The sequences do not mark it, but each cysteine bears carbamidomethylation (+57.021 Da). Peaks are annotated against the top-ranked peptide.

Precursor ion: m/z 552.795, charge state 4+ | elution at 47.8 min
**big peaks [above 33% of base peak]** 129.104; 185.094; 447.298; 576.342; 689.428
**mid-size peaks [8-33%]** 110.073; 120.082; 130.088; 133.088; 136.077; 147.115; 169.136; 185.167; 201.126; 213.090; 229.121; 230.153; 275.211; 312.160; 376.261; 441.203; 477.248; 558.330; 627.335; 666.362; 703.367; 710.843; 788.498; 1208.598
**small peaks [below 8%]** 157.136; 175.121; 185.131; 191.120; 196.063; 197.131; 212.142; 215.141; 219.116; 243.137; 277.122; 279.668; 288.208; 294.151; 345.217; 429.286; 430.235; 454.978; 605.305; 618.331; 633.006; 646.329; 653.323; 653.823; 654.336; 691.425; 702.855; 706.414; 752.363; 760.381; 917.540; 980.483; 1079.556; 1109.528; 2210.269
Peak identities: 147.115 y1 | 275.211 y2 | 376.261 y3 | 447.298 y4 | 576.342 y5 | 689.428 y6 | 345.217 y6^2 | 788.498 y7 | 917.540 y8 | 633.006 y16^3 | 213.090 b2 | 312.160 b3 | 441.203 b4 | 710.843 b12^2 | 760.381 b13^2 | 129.104 y1-H2O | 130.088 y1-NH3 | 429.286 y4-H2O | 558.330 y5-H2O | 279.668 y5-H2O^2 | 294.151 b3-H2O | 185.094 a2 | 169.136 internal PV-CO | 197.131 internal PV | 201.126 internal VE-CO | 212.142 internal TK-H2O | 215.141 internal EL-CO | 229.121 internal VE | 230.153 internal TK | 243.137 internal EL | 430.235 internal EATK | 110.073 Imm-H
Ranking: {"DPVEDELHKEVEVIEATKK": "high, 99%"}
PTMs: none
Share of listed intensity explained: 72%
Bonds covered: 11 of 18
Taxon: Homo sapiens

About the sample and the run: Sample from Homo sapiens. Protein digestion was performed with trypsin. Ions fragmented via HCD.